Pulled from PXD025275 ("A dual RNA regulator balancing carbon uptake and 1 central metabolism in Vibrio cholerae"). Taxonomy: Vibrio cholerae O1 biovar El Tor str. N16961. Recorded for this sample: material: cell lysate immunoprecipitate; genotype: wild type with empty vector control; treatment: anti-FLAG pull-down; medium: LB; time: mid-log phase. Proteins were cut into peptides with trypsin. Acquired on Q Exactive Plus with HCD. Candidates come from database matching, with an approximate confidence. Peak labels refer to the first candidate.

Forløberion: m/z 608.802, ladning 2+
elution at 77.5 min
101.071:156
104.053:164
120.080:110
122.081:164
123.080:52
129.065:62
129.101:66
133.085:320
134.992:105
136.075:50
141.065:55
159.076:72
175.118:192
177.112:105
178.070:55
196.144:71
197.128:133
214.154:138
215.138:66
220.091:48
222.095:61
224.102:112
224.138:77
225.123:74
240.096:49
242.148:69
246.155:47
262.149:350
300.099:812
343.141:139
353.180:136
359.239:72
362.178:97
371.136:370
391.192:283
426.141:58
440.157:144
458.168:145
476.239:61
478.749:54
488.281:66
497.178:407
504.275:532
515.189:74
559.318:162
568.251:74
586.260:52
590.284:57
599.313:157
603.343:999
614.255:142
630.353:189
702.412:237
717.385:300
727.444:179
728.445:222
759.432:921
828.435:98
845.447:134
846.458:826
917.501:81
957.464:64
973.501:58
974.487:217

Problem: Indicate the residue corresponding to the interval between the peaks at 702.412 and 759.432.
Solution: That is a gap of 57.020, so it matches glycine (G) (residue mass 57.021).

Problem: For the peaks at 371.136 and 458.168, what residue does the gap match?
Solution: gap=87.032; residue=serine (S); residue mass=87.032

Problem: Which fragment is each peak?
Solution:
175.12,y1 +R
262.15,y2 +S
391.19,y3 +E
504.28,y4 +I
603.34,y5 +V
702.41,y6 +V
759.43,y7 +G
846.46,y8 +S
917.50,y9 +A
300.10,b3 +(-17.03)-QGM
371.14,b4 +A
458.17,b5 +S
515.19,b6 +G
614.26,b7 +V
440.16,b5-H2O
497.18,b6-H2O
141.07,a2
343.14,a4
586.26,a7
159.08,int AS
101.07,immonium Q
104.05,immonium M

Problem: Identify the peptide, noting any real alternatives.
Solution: (-17.03)-QGMASGVVIESR
Match confidence: near certain

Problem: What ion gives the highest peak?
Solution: At m/z 603.343: y5, corresponding to the last 5 residues (VIESR), charge 1+.

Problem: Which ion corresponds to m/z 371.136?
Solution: The peak at m/z 371.136 is b4: the first 4 residues (QGMA), charge 1+.

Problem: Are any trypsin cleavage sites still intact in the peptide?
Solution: No missed sites.

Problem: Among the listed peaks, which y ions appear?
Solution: y1, y2, y3, y4, y5, y6, y7, y8 and y9.